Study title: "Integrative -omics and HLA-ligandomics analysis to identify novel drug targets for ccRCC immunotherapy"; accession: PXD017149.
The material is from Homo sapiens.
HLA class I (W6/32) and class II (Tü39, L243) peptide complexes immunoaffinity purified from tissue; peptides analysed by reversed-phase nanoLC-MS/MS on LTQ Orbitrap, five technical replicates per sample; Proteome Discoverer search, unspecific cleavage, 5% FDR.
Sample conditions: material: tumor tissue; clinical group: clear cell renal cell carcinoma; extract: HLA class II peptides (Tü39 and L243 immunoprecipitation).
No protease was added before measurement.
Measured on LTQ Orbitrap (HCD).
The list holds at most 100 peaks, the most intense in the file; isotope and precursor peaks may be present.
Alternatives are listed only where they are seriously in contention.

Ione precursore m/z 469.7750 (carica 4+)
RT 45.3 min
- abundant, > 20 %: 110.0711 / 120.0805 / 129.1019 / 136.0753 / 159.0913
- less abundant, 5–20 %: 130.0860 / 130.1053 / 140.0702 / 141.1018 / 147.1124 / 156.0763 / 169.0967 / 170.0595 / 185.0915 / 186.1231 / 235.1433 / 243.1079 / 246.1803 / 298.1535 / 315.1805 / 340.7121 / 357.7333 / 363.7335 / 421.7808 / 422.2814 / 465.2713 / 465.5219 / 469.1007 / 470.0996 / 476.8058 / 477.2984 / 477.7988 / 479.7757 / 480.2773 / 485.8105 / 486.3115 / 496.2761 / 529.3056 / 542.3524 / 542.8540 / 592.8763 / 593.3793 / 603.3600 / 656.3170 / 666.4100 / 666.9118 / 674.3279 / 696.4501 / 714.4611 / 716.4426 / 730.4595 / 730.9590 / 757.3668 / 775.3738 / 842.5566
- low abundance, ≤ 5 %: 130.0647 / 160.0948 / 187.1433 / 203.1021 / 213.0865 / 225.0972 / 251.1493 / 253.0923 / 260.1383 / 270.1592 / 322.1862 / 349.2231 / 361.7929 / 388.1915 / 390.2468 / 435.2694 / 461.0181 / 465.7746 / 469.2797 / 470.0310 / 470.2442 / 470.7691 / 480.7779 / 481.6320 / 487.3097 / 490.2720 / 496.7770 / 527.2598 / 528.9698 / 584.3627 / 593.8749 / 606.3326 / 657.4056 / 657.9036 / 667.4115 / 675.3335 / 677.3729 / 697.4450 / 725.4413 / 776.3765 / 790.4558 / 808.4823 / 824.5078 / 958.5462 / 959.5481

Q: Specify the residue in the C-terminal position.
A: Residue: lysine (K).

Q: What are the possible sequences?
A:
1) ETWKFTLQKARQIVK (confidence 99%)

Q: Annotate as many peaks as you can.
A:
- y1-H2O, 129.1019
- immonium W, 159.0913
- immonium F, 120.0805
- y11^2+, 666.4100
- y1, 147.1124
- y1-NH3, 130.0860
- y8-NH3^2+, 477.2984
- y10^2+, 592.8763
- y7^2+, 421.7808
- y11^2+ 13C, 666.9118
- y9^2+, 542.3524
- y8^2+, 485.8105
- b5-H2O, 674.3279
- y12^2+, 730.4595
- y6, 714.4611
- b6-H2O, 775.3738
- y9^2+ 13C, 542.8540
- y2, 246.1803
- y10^2+ 13C, 593.3793
- prec-NH3^4+, 465.5219
- y12^2+ 13C, 730.9590
- prec-H2O^4+, 465.2713
- y1-H2O 13C, 130.1053
- y8^2+ 13C, 486.3115
- y7, 842.5566
- y6^2+, 357.7333
- y7^2+ 13C, 422.2814
- y8-NH3^2+ 13C, 477.7988
- a2, 203.1021
- y11-NH3^2+, 657.9036
- b4-H2O, 527.2598
- y11-H2O^2+, 657.4056
- y11^2+ 13C2, 667.4115
- b5-H2O 13C, 675.3335
- b2-H2O, 213.0865
- immonium W 13C, 160.0948
- b6-H2O^2+, 388.1915
- y10-NH3^2+, 584.3627
- prec-NH3^4+ 13C, 465.7746
- b6-H2O 13C, 776.3765
- y6-NH3^2+, 349.2231
Another precursor seems to contribute: GKYVPAIAHLIHS (3+, m/z 469.27): b2 186.1231, y2 243.1079, y4 469.2797, y5 606.3326, y6 677.3729, y7 790.4558, y9 958.5462